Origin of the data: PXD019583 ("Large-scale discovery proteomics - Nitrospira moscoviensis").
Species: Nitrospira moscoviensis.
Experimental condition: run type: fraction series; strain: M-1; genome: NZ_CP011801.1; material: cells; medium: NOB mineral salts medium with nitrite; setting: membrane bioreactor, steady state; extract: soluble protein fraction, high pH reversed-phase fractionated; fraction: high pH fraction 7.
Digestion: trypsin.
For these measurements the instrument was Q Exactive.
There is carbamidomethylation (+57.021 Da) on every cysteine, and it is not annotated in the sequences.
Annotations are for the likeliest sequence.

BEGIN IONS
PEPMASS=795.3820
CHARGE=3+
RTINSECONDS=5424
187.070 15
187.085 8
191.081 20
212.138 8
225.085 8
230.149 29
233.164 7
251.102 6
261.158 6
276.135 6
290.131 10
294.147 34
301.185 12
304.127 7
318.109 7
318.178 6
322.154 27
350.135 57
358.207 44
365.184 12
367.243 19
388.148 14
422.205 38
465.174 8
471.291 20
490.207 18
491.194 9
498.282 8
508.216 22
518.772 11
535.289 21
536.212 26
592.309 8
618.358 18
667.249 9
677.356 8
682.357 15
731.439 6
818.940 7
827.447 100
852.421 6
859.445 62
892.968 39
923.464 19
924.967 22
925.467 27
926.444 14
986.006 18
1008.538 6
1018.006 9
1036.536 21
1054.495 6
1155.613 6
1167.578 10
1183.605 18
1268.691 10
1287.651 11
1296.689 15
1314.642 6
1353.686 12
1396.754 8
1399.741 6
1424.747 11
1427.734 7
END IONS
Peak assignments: 294.147 y2 +M(+15.99)K | 365.184 y3 +A | 422.205 y4 +G | 535.289 y5 +L | 682.357 y6 +F | 859.445 y16++ | 924.967 y17++ +M | 1018.006 y18++ +W | 187.070 b2 +AD | 350.135 b3 +Y | 536.212 b4 +W | 667.249 b5 +M | 230.149 y2-CH4SO | 276.135 y2-H2O | 301.185 y3-CH4SO | 358.207 y4-CH4SO | 471.291 y5-CH4SO | 618.358 y6-CH4SO | 731.439 y7-CH4SO | 1287.651 y13-CH4SO | 827.447 y16-CH4SO++ | 892.968 y17-CH4SO++ | 986.006 y18-CH4SO++ | 508.216 a4 | 318.178 int(FLG) | 367.243 int(PLR) | 465.174 int(DYW) | 498.282 int(MPLR) | 925.467 y17++ iso1
Suggested sequence: ADYWMPLRPESDGALFLGAM(+15.99)K [high, 90%]
Elemental formula: C108H162N26O31S2 | Theoretical neutral mass: 2383.1341 Da | Precursor error: -4.2 ppm | Bond coverage: 9 of 20 | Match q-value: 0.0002 | Source protein: Putative Nitrite oxidoreductase, alpha subunit (NITMOv2_4538, A0A0K2GJY5) | Protein positions: 345-365 | Taxon: Nitrospira moscoviensis